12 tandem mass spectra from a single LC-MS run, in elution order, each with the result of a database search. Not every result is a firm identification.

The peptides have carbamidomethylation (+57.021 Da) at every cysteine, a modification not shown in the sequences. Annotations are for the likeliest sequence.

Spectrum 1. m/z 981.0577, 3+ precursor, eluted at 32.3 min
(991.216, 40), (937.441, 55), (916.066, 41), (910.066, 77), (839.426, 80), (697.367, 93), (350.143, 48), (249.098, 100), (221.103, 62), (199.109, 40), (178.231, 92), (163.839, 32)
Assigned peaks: 221.10 [a2], 249.10 [b2], 350.14 [b3], 697.37 [y7], 839.43 [y9], 937.44 [y10-NH3]
Suggested sequence: (-17.03)-QHTGPEEADRPPSMS(+79.97)S(+79.97)HDAAPSGPPSR
Certainty: speculative, 20%
Next best: (-17.03)-QHTGPEEADRPPS(+79.97)MS(+79.97)SHDAAPSGPPSR, speculative, 15%; (-17.03)-QHTGPEEADRPPS(+79.97)MSS(+79.97)HDAAPSGPPSR, speculative, 15%
The doubt is over which residue is modified.

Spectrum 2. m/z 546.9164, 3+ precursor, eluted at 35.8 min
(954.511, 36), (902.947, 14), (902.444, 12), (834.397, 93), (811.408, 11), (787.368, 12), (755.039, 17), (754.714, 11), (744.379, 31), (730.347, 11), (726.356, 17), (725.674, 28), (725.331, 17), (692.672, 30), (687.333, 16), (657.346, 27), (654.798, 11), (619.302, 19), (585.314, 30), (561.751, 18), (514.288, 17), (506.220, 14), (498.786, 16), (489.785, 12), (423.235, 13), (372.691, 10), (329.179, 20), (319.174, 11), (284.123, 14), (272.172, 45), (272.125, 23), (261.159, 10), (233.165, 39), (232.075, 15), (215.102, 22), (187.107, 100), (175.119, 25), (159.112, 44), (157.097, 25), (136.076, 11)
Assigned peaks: 175.12 [y1], 232.08 [b2], 272.17 [y2], 585.31 [y5-H3PO4], 730.35 [b6], 811.41 [y7-H3PO4]
Suggested sequence: ACLEKQPEPFS(+79.97)PR
Certainty: good, 90%

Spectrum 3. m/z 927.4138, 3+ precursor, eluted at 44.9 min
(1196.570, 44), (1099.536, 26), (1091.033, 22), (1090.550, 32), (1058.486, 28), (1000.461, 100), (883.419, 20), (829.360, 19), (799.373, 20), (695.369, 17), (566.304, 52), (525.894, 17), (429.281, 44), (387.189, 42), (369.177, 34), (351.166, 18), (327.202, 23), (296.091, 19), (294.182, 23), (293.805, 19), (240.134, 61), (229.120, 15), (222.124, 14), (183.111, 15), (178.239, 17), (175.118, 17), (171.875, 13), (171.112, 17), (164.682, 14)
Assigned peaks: 240.13 [b2-H2O], 294.18 [y2], 327.20 [int. PTK], 369.18 [b3-H2O], 387.19 [b3], 695.37 [b6-H2O], 799.37 [y7], 1000.46 [y9], 1099.54 [y10], 1196.57 [y11]
Suggested sequence: EKEPTKPLES(+79.97)PTS(+79.97)PVSNETTSSFK
Certainty: fair, 65%
Next best: EKEPT(+79.97)KPLES(+79.97)PTSPVSNETTSSFK, speculative, 5%; EKEPTKPLES(+79.97)PT(+79.97)SPVSNETTSSFK, speculative, 5%; EKEPT(+79.97)KPLESPTS(+79.97)PVSNETTSSFK, speculative, 5%
The doubt is over which residue is modified.

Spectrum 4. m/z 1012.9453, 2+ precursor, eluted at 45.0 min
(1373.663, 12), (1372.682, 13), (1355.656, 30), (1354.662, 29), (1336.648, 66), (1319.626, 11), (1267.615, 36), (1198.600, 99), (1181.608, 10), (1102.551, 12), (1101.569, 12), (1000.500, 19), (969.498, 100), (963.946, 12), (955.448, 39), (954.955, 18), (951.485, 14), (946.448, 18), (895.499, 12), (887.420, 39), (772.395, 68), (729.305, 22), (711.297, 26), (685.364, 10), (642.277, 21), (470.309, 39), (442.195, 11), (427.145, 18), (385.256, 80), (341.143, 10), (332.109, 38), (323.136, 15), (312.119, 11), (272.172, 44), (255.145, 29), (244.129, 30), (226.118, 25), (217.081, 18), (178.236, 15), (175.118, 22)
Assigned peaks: 175.12 [y1], 244.13 [int. DK], 255.15 [y2-NH3], 272.17 [y2], 312.12 [b3-H3PO4], 385.26 [y3], 427.15 [b4-H3PO4], 642.28 [b6-H3PO4], 685.36 [y6], 729.31 [b7-H3PO4], 772.40 [y7], 887.42 [y8], 963.95 [prec-H3PO4^2], 1000.50 [y9], 1101.57 [y10], 1198.60 [y11], 1267.62 [y12-H2O], 1354.66 [y13-H2O], 1355.66 [y13-NH3], 1372.68 [y13]
Suggested sequence: (+42.01)-AT(+79.97)DDKSSPTLDSANDLPR
Certainty: fair, 70%
Next best: (+42.01)-ATDDKSS(+79.97)PTLDSANDLPR, speculative, 20%
The doubt is over which residue is modified.

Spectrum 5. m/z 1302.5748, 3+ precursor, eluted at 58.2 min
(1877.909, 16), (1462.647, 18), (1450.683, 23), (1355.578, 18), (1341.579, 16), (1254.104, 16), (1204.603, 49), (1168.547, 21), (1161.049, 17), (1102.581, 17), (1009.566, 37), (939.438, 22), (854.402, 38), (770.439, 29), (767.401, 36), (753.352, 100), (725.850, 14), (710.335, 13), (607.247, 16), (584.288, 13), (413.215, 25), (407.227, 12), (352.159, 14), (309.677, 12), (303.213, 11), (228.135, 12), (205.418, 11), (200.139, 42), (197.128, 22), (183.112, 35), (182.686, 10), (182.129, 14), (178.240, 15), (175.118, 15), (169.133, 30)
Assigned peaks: 169.13 [int. VP-CO], 197.13 [int. VP], 200.14 [a2], 228.14 [b2], 407.23 [b4-NH3], 413.22 [y3], 584.29 [int. PVMQGA], 607.25 [int. PQDHE], 725.85 [y13^2], 753.35 [y6], 854.40 [y7], 939.44 [y18-H3PO4^2], 1168.55 [y10], 1450.68 [y13]
Suggested sequence: QVPVMQGAGMQGASMQGGSQPGGFS(+79.97)PGQSQVTPQDHEK
Certainty: tentative, 60%

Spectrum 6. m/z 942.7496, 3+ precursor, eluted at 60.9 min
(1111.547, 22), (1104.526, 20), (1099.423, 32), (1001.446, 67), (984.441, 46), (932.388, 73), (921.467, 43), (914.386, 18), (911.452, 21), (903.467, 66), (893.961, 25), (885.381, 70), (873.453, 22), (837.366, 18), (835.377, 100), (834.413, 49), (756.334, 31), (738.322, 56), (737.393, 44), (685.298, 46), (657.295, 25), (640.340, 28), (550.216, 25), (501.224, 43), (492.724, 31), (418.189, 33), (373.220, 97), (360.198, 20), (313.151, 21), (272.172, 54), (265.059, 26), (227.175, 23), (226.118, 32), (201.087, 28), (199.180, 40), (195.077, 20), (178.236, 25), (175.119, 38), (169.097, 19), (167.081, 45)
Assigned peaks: 175.12 [y1], 199.18 [a2], 201.09 [int. AE], 227.18 [b2], 265.06 [int. PS(+79.97)], 373.22 [y3], 418.19 [y7^2], 501.22 [y9-H3PO4^2], 550.22 [y9^2], 640.34 [y6-H3PO4], 737.39 [y7-H3PO4], 738.32 [y6], 835.38 [y7], 1001.45 [y9-H3PO4], 1099.42 [y9], 1111.55 [b11]
Suggested sequence: LLPSSGPCVAEVSTAEEPS(+79.97)PPST(+79.97)PTR
Certainty: fair, 70%
Next best: LLPSSGPCVAEVSTAEEPS(+79.97)PPS(+79.97)TPTR, speculative, 20%
The doubt is over which residue is modified.

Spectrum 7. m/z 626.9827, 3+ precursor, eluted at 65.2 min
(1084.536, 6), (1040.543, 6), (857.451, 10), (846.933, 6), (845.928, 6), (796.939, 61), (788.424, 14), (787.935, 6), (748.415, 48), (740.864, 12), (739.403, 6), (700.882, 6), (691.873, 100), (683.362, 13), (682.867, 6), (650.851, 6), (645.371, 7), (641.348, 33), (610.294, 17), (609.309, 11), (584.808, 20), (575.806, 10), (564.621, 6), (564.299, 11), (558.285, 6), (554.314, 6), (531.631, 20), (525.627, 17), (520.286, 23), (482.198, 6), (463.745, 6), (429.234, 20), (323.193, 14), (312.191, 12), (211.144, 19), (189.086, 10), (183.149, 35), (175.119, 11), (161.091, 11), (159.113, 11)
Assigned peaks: 161.09 [a2], 175.12 [y1], 183.15 [int. PL-CO], 189.09 [b2], 211.14 [int. PL], 312.19 [int. TPL], 323.19 [y5^2], 429.23 [y7^2], 463.75 [y8-H3PO4^2], 520.29 [y9-H3PO4^2], 554.31 [int. PLTLE], 584.81 [y10-H3PO4^2], 641.35 [y11-H3PO4^2], 645.37 [y5], 691.87 [y12-H3PO4^2], 740.86 [y12^2], 748.42 [y13-H3PO4^2], 796.94 [y14-H3PO4^2], 845.93 [y14^2], 857.45 [y7]
Suggested sequence: STPLTLEIS(+79.97)PDNSLRR
Certainty: firm, 99%

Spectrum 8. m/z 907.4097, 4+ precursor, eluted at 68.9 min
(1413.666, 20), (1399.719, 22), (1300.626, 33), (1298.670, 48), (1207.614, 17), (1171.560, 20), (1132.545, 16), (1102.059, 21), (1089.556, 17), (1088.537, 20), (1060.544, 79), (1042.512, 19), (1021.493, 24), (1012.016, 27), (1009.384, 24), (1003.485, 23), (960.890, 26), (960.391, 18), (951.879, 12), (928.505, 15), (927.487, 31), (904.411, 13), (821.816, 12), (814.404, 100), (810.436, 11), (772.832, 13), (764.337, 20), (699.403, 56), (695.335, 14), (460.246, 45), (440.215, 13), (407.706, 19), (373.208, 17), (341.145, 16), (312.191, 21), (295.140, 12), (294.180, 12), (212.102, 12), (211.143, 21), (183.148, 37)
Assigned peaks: 294.18 [int. PIT-H2O], 312.19 [int. PIT], 341.15 [int. QPD], 440.22 [int. PDQV], 699.40 [y6], 772.83 [b14-H3PO4^2], 810.44 [y7-NH3], 821.82 [b14^2], 928.51 [y8], 960.39 [b17-H3PO4^2], 960.89 [b17-H3PO4^2 iso1], 1009.38 [b17^2], 1088.54 [y9], 1298.67 [y11], 1399.72 [y12]
Suggested sequence: GIHNFRAS(+79.97)GDYDNDCTNPITPLCTQPDQVIK
Certainty: tentative, 55%

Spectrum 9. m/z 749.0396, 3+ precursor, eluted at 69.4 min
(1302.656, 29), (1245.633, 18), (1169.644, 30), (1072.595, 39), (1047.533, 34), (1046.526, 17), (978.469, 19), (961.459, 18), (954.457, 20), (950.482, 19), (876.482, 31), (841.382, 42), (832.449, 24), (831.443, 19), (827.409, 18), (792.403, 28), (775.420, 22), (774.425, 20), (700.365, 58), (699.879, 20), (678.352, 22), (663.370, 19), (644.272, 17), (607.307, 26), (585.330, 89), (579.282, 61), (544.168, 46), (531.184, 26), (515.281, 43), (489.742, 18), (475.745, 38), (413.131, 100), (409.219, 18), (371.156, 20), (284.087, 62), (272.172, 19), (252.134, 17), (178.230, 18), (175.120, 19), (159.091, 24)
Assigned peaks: 159.09 [imm W], 409.22 [b4], 489.74 [b9-H3PO4^2], 585.33 [y12^2], 663.37 [y7], 792.40 [b8-H3PO4], 876.48 [y9], 950.48 [b19-H3PO4^2], 978.47 [b9-H3PO4], 1072.60 [y11], 1169.64 [y12]
Suggested sequence: AHLSNS(+79.97)VTWPPVNVGSATVTK
Certainty: tentative, 60%
Next best: AHLSNSVT(+79.97)WPPVNVGSATVTK, speculative, 20%; AHLS(+79.97)NSVTWPPVNVGSATVTK, speculative, 5%
The doubt is over which residue is modified.

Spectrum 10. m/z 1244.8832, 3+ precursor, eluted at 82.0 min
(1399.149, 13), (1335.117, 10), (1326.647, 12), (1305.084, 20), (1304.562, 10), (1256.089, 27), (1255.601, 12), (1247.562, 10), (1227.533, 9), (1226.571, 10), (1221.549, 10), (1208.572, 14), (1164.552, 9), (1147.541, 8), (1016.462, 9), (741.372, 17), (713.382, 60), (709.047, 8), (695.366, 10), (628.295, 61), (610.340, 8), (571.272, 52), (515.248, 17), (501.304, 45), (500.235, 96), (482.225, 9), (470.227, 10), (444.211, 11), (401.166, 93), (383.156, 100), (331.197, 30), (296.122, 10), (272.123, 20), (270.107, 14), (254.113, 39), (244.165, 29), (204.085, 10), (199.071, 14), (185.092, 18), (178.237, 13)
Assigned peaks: 185.09 [b2], 244.17 [y2], 254.11 [b3-H2O], 270.11 [int. PDG], 272.12 [b3], 331.20 [y3], 383.16 [b4-H2O], 401.17 [b4], 470.23 [int. PDGLS], 482.23 [b5-H2O], 500.24 [b5], 501.30 [y5], 571.27 [b6], 628.30 [b7], 695.37 [y7-H2O], 713.38 [y7], 741.37 [b8], 1221.55 [y23^2]
Suggested sequence: (+42.01)-AASEVAGLGAGTPS(+79.97)PSESSALCASKSDES(+79.97)LPDGLSPK
Certainty: speculative, 20%
Next best: (+42.01)-AASEVAGLGAGT(+79.97)PSPSESSALCASKSDES(+79.97)LPDGLSPK, speculative, 20%; (+42.01)-AASEVAGLGAGTPS(+79.97)PSESSALCASKS(+79.97)DESLPDGLSPK, speculative, 5%; (+42.01)-AASEVAGLGAGT(+79.97)PSPSESSALCASKS(+79.97)DESLPDGLSPK, speculative, 5%
The doubt is over which residue is modified.

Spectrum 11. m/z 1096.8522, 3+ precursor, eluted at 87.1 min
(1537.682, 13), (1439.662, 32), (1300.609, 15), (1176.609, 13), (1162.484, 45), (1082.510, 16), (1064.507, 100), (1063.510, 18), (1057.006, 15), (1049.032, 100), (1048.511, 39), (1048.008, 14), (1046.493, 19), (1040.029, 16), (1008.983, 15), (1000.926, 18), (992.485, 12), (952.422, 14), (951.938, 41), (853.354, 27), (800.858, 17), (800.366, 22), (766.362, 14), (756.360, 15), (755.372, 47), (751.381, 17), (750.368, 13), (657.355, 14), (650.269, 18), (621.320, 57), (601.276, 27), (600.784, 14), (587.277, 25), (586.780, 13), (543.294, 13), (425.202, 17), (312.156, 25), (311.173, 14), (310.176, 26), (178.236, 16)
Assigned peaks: 310.18 [y2], 311.17 [b3-H2O], 312.16 [b3-NH3], 425.20 [y3], 600.78 [b10-H3PO4^2], 621.32 [y5], 750.37 [y6], 751.38 [b6], 992.49 [y8], 1046.49 [y9-NH3], 1063.51 [y9], 1064.51 [b19-H3PO4^2], 1176.61 [y10]
Suggested sequence: VTQREHS(+79.97)NEHVTESVADLLALEEPVDYK
Certainty: tentative, 45%
Next best: VTQREHSNEHVTES(+79.97)VADLLALEEPVDYK, speculative, 25%; VTQREHSNEHVT(+79.97)ESVADLLALEEPVDYK, speculative, 15%
The doubt is over which residue is modified.

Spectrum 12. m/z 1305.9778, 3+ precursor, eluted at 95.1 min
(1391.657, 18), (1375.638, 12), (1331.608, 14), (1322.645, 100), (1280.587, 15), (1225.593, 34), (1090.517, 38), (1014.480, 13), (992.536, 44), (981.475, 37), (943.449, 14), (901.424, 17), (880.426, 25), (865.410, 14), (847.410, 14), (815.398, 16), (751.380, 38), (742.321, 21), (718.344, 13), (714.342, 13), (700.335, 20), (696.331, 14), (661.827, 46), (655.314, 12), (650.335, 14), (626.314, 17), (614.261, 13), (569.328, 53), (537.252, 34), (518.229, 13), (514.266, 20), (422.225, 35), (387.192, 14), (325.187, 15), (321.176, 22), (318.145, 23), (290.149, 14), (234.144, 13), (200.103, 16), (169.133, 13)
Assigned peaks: 325.19 [int. PVQ], 518.23 [int. TTWE], 537.25 [y10-NH3^2], 569.33 [y5], 614.26 [b5], 714.34 [int. PVTTWE], 742.32 [b6], 981.48 [y19-H2O^2], 992.54 [y10-H3PO4], 1090.52 [y10]
Suggested sequence: QCEPVQPVTTWEIASLPSTAVTSETLPGSLS(+79.97)PPVEK
Certainty: tentative, 50%
Next best: QCEPVQPVTTWEIASLPSTAVTSETLPGS(+79.97)LSPPVEK, speculative, 5%
The doubt is over which residue is modified.

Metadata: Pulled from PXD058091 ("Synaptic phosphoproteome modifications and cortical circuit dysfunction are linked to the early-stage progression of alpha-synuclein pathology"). Organism: Mus musculus. Protease for the digest: trypsin. MS/MS on Orbitrap Fusion Lumos, fragmentation by HCD.